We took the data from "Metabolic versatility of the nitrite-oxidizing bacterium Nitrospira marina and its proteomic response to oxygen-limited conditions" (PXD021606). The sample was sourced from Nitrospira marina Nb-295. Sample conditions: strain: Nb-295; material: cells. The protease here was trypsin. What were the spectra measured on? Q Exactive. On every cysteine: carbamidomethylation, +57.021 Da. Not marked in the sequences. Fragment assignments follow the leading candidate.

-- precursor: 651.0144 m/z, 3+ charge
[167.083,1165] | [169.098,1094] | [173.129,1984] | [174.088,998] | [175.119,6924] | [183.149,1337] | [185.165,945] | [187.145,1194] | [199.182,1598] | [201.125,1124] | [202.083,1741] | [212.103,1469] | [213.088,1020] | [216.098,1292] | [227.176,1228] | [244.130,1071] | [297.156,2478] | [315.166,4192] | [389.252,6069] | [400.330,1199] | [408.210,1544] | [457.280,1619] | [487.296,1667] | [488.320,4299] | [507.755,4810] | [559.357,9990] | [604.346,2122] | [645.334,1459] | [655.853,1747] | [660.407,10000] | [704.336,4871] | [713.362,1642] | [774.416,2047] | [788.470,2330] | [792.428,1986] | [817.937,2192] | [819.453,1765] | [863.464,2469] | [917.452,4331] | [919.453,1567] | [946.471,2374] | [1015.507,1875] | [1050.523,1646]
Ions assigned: 173.129 int. VT-CO; 175.119 y1; 201.125 int. VT; 216.098 int. SQ; 244.130 int. TAA; 297.156 int. SQV-H2O; 315.166 int. SQV; 389.252 y3; 457.280 b4; 488.320 y4; 559.357 y5; 604.346 b5; 645.334 precursor-NH3^3; 660.407 y6; 774.416 b7-H2O; 788.470 y7; 792.428 b7; 863.464 b8
Likeliest peptide: K(me)SQVFSTAADNQTAVTIR - 85% / anything else - 15%
Elemental formula: C83H139N25O29; Theoretical neutral mass: 1950.0171 Da; Intensity explained: 57%; Bond coverage: 10 of 17; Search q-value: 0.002; Stretches of unproven order: K1-V4, S6-T7, A9-N11, T16-I17